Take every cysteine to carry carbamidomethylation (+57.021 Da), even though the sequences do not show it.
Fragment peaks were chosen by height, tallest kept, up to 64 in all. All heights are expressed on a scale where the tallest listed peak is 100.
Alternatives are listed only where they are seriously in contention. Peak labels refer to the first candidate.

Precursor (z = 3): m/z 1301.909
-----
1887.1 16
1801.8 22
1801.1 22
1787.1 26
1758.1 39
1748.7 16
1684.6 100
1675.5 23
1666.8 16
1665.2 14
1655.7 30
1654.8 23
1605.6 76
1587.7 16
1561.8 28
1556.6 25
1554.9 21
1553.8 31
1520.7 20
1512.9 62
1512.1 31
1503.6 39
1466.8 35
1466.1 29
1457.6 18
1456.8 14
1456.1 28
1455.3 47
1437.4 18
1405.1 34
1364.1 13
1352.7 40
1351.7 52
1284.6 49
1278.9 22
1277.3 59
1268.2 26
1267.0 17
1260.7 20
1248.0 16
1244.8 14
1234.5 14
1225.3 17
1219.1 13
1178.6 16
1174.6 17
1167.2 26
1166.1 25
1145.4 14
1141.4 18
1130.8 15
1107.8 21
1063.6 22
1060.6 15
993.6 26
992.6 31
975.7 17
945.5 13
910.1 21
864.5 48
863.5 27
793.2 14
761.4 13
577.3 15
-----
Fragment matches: 577.3 [y5] | 864.5 [y8 +ATD] | 992.6 [y9 +Q] | 1063.6 [y10 +A] | 1178.6 [y11 +N(deam)] | 1352.7 [y13 +SS] | 1466.8 [y14 +N] | 1553.8 [y15 +S] | 1654.8 [y16 +T] | 1174.6 [y22(2+)] | 1260.7 [y24(2+) +AT] | 1405.1 [y27(2+) +SSN] | 1455.3 [y28(2+) +T] | 1512.1 [y29(2+) +N] | 1561.8 [y30(2+) +V] | 1605.6 [y31(2+) +S] | 1684.6 [y33(2+) +GT] | 1758.1 [y34(2+) +F] | 1364.1 [b28(2+)] | 1520.7 [b31(2+) +N(deam)AQ] | 1801.1 [b37(2+)] | 975.7 [y9-NH3] | 1675.5 [y33-H2O(2+)] | 863.5 [b10-H2O] | 1167.2 [b24-H2O(2+)] | 1225.3 [y23(2+) or y36(3+)] | 1556.6 [b32(2+) or b17] | 1554.9 [y15 iso1]
Putative peptide: SGSTGFGTSVNTSSNATSKDESFTSNSSN(deam)AQATDSVSER
Match confidence: toss-up, 55%
Next best: SGSTGFGTSVNTSSNATSKDESFTSN(deam)SSNAQATDSVSER (long shot, 20%); SGSTGFGTSVNTSSNATSKDESFTSNSSNAQ(deam)ATDSVSER (long shot, 10%)
Observed mass: 3902.705 Da

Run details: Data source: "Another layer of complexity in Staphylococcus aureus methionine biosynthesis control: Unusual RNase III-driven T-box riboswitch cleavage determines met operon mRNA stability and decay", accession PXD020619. The sample is from Staphylococcus aureus subsp. aureus str. Newman. Conditions of this sample: strain: Newman; material: cells; medium: chemically defined medium without methionine; treatment: methionine addition after methionine deprivation; dose: 10 mM methionine; time: 240 min after methionine addition; method: Orbitrap Elite, label-free. Digestion protease: trypsin. Frag. method: CID. Fragment masses are of low resolution, good to about 0.5 m/z.